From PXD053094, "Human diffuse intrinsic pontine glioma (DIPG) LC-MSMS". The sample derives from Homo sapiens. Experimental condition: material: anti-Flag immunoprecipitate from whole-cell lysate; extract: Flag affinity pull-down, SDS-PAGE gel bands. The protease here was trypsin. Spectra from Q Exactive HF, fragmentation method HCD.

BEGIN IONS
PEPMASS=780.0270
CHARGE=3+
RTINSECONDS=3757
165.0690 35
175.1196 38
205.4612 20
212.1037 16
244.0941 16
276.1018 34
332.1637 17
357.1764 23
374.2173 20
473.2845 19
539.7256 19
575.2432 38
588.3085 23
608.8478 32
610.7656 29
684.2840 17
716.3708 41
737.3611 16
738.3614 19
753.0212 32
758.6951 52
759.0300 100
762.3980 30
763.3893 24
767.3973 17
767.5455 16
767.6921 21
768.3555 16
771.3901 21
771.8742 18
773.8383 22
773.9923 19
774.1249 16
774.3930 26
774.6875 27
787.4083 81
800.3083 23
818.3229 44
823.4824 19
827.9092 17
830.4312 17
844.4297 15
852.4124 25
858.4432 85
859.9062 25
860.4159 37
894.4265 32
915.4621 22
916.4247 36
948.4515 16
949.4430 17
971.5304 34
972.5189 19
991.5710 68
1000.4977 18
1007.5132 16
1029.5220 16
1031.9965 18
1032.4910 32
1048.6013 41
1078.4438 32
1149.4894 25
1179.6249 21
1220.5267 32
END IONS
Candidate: (+57.02)-ADRDESSPYAAM(+15.99)LAAQDVAQR
Reliability: toss-up
Neutral mass: 2337.059 Da
Peak annotations: 759.03 precursor-64^3+ iso1; 858.44 y8; 787.41 y7; 758.70 precursor-64^3+; 818.32 b7; 716.37 y6; 175.12 y1; 575.24 b10^2+; 971.53 y9; 1220.53 b11; 1078.44 b9; 610.77 b11^2+; 1149.49 b10; 800.31 b7-18; 588.31 y5; 374.22 y3; 473.28 y4; 539.73 b9^2+; 332.16 int PYA; 684.28 b12^2+; 244.09 b2